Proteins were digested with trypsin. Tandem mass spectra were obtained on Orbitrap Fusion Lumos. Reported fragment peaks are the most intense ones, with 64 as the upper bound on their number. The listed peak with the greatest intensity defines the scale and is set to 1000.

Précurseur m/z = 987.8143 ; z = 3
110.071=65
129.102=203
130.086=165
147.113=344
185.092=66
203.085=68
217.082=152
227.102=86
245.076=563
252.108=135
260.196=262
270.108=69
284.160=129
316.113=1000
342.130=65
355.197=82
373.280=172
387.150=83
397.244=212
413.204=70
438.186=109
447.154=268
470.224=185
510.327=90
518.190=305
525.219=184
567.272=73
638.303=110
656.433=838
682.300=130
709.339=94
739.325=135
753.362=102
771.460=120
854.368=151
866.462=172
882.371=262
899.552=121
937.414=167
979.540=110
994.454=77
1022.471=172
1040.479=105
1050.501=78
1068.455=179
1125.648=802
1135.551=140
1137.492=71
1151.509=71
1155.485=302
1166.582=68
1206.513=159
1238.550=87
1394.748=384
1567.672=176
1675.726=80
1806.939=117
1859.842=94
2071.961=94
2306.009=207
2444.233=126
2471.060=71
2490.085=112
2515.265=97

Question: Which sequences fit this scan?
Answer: DEAMAIGGHWSPSLDGPDPEKDPSVLIK
ID confidence: 0.99

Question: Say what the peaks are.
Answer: H immonium at 110.071 | y1-18 at 129.102 | y1-17 at 130.086 | y1 at 147.113 | int. SP at 185.092 | int. AM at 203.085 | a2 at 217.082 | int. PE at 227.102 | b2 at 245.076 | int. GGH at 252.108 | y2 at 260.196 | int. DGP at 270.108 | int. PSV at 284.160 | b3 at 316.113 | int. DPE at 342.130 | int. PEK at 355.197 | y3 at 373.280 | int. PSVL at 397.244 | int. PSLD at 413.204 | int. GGHW at 438.186 | b4 at 447.154 | int. DPEK at 470.224 | int. PSVLI at 510.327 | b5 at 518.190 | int. PDPEK at 567.272 | y6 at 656.433 | int. PDPEKD at 682.300 | y7 at 771.460 | b9 at 882.371 | y8 at 899.552 | b10 at 1068.455 | y10 at 1125.648 | b11 at 1155.485 | y13 at 1394.748 | b15 at 1567.672 | y17 at 1806.939 | b22 at 2306.009 | y23 at 2444.233 | b24 at 2490.085 | y24 at 2515.265

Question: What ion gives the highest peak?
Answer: m/z 316.113 is identified as b3, representing the first 3 residues (DEA), charge 1+.

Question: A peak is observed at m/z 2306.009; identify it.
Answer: m/z 2306.009 is labelled b22, which refers to the first 22 residues (DEAMAIGGHWSPSLDGPDPEKD), charge 1+.